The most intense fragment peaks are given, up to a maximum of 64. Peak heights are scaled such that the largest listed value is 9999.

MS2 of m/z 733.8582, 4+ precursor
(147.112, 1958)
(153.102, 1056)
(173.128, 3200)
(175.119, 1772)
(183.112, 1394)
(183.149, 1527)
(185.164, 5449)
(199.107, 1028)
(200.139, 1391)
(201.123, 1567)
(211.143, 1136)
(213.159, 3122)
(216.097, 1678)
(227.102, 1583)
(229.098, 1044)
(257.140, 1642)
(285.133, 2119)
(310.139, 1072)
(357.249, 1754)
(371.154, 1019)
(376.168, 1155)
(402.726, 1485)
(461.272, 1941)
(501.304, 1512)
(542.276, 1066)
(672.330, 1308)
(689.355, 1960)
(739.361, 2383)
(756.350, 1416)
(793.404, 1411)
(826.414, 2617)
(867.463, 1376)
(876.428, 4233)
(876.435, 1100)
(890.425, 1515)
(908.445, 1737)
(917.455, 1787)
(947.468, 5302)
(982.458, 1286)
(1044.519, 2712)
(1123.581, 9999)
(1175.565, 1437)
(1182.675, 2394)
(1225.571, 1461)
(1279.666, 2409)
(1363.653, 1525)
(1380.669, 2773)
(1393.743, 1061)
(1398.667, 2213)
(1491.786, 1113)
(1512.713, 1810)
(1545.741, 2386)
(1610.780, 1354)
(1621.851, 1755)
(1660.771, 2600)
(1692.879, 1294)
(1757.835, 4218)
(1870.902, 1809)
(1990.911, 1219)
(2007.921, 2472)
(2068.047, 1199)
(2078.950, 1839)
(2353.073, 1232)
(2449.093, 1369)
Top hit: VIISAPSADAPMFVMGVNQDKYDNSLK plus a sodium ion in place of a proton (+21.982 Da), site not determined (confidence 0.90)
Measured neutral mass: 2931.404 Da
Peak annotations: y1 at 147.112 | a2 at 185.164 | b2 at 213.159 | int. PMF at 376.168 | y4 at 461.272 | y6 at 739.361 | y13++ at 756.350 | y7 at 867.463 | b9 at 876.435 | b10 at 947.468 | b11 at 1044.519 | b12 at 1175.565 | y12-NH3 at 1363.653 | y12 at 1380.669 | y14 at 1610.780 | y15 at 1757.835 | y16-H2O at 1870.902 | y22 at 2449.093

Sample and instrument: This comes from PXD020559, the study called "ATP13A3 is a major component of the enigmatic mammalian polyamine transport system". This one is from Cricetulus griseus. The study asks why mutant Chinese hamster ovary cells (CHO-MG) take up less polyamine and resist the polyamine synthesis inhibitor MGBG. Label-free membrane proteomics compared four biological replicates each of wild-type CHO and CHO-MG cells, alongside genome sequencing and knockdown or complementation of ATP13A3. Experimental condition: strain: CHO cells; material: cells; extract: membrane fraction. Digest: trypsin. The experiment used Q Exactive HF as its mass spectrometer. These are deconvoluted peaks, so an ion of higher charge, the precursor included, can appear at its 1+ m/z.